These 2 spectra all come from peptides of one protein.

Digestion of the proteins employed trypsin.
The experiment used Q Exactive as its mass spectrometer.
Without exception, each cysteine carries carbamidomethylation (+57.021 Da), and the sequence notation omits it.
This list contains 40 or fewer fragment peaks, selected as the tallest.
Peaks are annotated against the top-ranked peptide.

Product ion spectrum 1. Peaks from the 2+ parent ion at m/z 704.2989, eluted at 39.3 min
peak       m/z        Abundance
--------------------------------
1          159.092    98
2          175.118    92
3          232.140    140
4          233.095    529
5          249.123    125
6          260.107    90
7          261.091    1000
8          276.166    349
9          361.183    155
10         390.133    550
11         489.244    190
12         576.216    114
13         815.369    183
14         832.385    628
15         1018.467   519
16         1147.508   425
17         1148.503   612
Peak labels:
m/z 159.092: imm W
m/z 175.118: y1
m/z 232.140: y2
m/z 233.095: a2
m/z 261.091: b2
m/z 361.183: y3
m/z 390.133: b3
m/z 489.244: y4
m/z 576.216: b4
m/z 815.369: y7-NH3
m/z 832.385: y7
m/z 1018.467: y8
m/z 1147.508: y9
Likeliest peptide: MEEWQSQQEGR
Certainty: 99%

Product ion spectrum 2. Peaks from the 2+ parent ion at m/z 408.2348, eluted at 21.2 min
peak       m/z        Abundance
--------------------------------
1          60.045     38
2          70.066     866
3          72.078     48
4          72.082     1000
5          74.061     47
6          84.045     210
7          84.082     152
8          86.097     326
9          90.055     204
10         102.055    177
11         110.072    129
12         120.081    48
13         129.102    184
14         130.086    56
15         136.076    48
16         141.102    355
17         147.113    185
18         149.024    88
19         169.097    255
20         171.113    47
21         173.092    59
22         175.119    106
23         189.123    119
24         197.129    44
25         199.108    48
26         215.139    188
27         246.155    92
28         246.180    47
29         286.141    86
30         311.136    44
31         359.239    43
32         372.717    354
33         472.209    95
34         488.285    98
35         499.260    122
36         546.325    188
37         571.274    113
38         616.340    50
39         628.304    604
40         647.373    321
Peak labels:
m/z 60.045: imm S
m/z 70.066: imm P
m/z 72.082: imm V
m/z 74.061: imm T
m/z 84.082: imm K-NH3
m/z 129.102: y1-H2O
m/z 130.086: y1-NH3
m/z 141.102: a2
m/z 147.113: y1
m/z 169.097: b2
m/z 171.113: internal-AV
m/z 199.108: internal-PT
m/z 246.180: y2
m/z 286.141: internal-PTS
m/z 372.717: y8++
m/z 546.325: y6
m/z 647.373: y7
Likeliest peptide: APTSAAAVK
Certainty: 99%

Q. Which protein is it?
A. Diatom pyrenoid component 2 domain-containing protein (THAPSDRAFT_21081, B8BSI9, Thalassiosira pseudonana).

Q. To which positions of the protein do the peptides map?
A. APTSAAAVK (346-354), MEEWQSQQEGR (439-449).

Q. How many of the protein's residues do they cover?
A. Together they cover 20 out of 512 residues (4%).